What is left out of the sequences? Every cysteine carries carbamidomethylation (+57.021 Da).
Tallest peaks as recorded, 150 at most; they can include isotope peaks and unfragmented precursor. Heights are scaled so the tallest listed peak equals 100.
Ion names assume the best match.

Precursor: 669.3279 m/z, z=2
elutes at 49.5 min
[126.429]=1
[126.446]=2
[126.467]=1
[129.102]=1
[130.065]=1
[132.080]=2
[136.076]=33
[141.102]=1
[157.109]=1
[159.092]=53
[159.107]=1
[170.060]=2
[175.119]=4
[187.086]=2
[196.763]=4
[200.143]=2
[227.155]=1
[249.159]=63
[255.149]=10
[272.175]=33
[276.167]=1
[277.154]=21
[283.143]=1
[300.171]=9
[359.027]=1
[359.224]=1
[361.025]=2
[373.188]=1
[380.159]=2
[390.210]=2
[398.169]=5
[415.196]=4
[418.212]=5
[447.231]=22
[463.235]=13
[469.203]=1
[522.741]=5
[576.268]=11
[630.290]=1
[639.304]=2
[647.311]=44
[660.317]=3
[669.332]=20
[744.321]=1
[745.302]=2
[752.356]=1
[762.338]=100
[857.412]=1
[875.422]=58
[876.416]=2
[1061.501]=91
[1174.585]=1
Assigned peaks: 136.076 (imm Y), 157.109 (y(1)-H2O+), 159.092 (imm W), 175.119 (y(1)+), 249.159 (a(2)+), 272.175 (internal IW-CO), 276.167 (y(2)+), 277.154 (b(2)+), 300.171 (internal IW), 390.210 (y(3)+), 415.196 (internal WID), 447.231 (y(4)+), 463.235 (b(3)+), 522.741 (y(9)-NH3++), 576.268 (y(5)+), 630.290 (y(6)-NH3+), 647.311 (y(6)+), 660.317 (precursor-H2O++), 669.332 (precursor++), 744.321 (y(7)-H2O+), 762.338 (y(7)+), 857.412 (y(8)-H2O+), 875.422 (y(8)+), 1061.501 (y(9)+), 1174.585 (y(10)+)
Suggested sequence: YIWIDAEGNTR (confidence 0.99)
Modified residues: none
Formula: C60H88N16O19
Intensity explained: 92%
Bond coverage: 10 of 10
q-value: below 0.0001
Source protein: Glutamine synthetase (SMACR_09041, A0A8S8ZJC2)
Species: Sordaria macrospora
Neutral mass: 1336.641 Da
Peptide ends: one end was not made by the enzyme

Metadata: Sampled organism(s): Sordaria macrospora. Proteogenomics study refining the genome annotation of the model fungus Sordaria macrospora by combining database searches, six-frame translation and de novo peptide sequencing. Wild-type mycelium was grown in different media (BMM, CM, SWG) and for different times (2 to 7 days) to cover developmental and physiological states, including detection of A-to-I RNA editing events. Enzyme used for proteolysis: trypsin.